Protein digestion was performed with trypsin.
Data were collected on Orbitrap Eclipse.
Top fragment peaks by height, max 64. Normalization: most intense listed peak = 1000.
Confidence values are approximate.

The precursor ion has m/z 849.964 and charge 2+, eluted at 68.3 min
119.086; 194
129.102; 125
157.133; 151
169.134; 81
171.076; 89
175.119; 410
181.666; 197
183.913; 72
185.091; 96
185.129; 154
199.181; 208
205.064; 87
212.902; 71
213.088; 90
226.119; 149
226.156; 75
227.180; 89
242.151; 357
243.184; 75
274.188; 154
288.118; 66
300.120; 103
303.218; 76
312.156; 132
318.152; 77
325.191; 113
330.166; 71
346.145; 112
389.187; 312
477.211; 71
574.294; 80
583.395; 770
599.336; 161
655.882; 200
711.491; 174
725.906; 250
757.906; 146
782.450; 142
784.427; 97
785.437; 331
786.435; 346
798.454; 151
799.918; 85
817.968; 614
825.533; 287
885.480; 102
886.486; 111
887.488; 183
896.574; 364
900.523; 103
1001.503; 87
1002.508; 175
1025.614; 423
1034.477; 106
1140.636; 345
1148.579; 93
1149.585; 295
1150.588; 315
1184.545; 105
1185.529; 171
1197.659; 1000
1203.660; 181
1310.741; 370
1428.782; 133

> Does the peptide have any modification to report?
Yes; oxidation on M4.

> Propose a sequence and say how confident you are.
1) ALGM(+15.99)LGDEANKPLVVR - 99%

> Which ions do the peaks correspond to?
a2 157.133
y1 175.119
b2 185.129
GM(+15.99) internal 205.064
KP internal 226.156
b3 242.151
y2 274.188
LGM(+15.99) internal 318.152
b4 389.187
y5 583.395
y11^2 599.336
y12^2 655.882
y6 711.491
y14-64^2 725.906
y14^2 757.906
precursor-64^2 817.968
y7 825.533
y8 896.574
y9 1025.614
y10 1140.636
y11 1197.659
y12 1310.741

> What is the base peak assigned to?
m/z 1197.659 is due to y11, that is, the last 11 residues (GDEANKPLVVR), charge 1+.

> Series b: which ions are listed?
b2, b3 and b4.